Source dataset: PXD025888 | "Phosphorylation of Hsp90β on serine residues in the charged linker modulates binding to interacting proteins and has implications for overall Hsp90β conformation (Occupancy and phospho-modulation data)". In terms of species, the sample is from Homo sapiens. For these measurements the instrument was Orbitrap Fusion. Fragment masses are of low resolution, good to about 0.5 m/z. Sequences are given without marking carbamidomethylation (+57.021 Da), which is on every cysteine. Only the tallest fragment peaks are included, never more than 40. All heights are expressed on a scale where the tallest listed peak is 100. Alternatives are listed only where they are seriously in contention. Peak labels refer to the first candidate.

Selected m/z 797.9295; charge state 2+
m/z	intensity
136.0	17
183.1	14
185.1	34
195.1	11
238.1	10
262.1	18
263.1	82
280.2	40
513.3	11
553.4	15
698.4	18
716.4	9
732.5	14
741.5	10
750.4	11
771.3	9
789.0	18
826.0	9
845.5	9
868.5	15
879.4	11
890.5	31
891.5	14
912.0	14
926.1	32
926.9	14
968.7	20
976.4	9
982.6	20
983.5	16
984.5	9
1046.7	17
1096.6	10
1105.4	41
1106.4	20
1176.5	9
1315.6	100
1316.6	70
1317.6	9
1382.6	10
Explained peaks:
  185.1 y1 +R[Label:13C(6)15N(4)]
  750.4 y6
  879.4 y7 +E
  1105.4 y9 +PE
  553.4 y9^2
  1315.6 y11 +PL
  741.5 y12^2 +R[Label:13C(6)15N(4)]
  280.2 b2 +IR[Label:13C(6)15N(4)]
  716.4 b6
  845.5 b7 +E
  976.4 b8 +M
  1176.5 b10 +LS
  238.1 y2-18
  262.1 b2-18
  263.1 b2-17
  698.4 b6-18
  732.5 y12-18^2 or y6-18
  789.0 parent-18^2
  136.0 Imm-Y
  1106.4 y9 13C
  1316.6 y11 13C
Call: IR[Label:13C(6)15N(4)]PLPEEMLSYAR[Label:13C(6)15N(4)]
Match confidence: high
Other contenders: n/a
Theoretical neutral mass: 1593.8452 Da
Mass error: -0.5 ppm
Share of listed intensity explained: 66%
Backbone bonds with an ion: 8 of 12
Protein: Exosome complex component 10 (EXOSC10, Q01780)
Residues: 426-438
Observed mass: 1593.844 Da
Stretches of unproven order: P3-L4, P5-E6, L9-S10, Y11-A12